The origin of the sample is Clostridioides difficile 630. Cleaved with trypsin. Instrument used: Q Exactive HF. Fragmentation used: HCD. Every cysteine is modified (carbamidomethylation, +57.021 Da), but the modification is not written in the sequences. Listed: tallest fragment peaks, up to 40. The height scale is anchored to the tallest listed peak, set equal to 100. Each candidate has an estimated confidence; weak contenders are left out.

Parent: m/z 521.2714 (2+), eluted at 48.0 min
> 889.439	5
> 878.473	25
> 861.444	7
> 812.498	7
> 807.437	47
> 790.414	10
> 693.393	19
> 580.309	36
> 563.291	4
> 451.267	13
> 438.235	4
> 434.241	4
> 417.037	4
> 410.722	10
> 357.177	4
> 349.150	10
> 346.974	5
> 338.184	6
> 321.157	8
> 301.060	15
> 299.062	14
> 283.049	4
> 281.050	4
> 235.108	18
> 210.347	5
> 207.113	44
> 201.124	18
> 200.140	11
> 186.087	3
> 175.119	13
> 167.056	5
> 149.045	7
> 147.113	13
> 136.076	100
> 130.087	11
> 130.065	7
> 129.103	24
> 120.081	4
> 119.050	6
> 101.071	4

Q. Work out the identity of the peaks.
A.
| m/z | ion |
|---|---|
| 175.119 | y1 |
| 338.184 | y2 |
| 451.267 | y3 |
| 580.309 | y4 |
| 693.393 | y5 |
| 807.437 | y6 |
| 878.473 | y7 |
| 235.108 | b2 |
| 349.150 | b3 |
| 434.241 | y3-NH3 |
| 790.414 | y6-NH3 |
| 861.444 | y7-NH3 |
| 207.113 | a2 |
| 321.157 | a3 |
| 186.087 | internal AN |
| 357.177 | internal NIE |
| 136.076 | imm Y |

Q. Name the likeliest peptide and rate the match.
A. YANIEIYR, probability 99%